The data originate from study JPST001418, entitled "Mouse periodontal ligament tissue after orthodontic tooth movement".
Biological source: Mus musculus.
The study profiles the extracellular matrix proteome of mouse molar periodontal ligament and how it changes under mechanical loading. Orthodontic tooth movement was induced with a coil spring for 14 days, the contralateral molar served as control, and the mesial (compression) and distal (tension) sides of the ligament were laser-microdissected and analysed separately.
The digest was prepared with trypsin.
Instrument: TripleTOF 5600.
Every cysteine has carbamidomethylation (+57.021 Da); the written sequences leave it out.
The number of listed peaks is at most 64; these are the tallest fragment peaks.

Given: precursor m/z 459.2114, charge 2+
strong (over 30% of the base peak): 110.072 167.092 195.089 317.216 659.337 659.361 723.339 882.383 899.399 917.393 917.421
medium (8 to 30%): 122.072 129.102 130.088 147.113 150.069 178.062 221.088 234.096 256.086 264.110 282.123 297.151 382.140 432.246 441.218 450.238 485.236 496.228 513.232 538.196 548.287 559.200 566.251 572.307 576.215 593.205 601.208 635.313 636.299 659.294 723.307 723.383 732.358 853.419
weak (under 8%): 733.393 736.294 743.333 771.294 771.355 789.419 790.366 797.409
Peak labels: 147.113 y1 +K; 317.216 y3 +GL; 432.246 y4 +D; 636.299 y6 +GM[+15.9949]; 723.339 y7 +S; 195.089 b2 +GH; 282.123 b3 +S; 601.208 b6 +GM[+15.9949]D; 771.294 b8 +GL; 129.102 y1-H2O; 130.088 y1-NH3; 572.307 y6-CH4SO; 659.337 y7-CH4SO; 264.110 b3-H2O; 167.092 a2; 917.421 parent; 110.072 immonium H
Candidate sequences:
- GHSGM[+15.9949]DGLK (confidence 98%)
Modified residues: oxidation on M5
Precursor error: +1.1 ppm
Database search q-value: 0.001
Protein: Collagen alpha-2(I) chain (Col1a2, Q01149)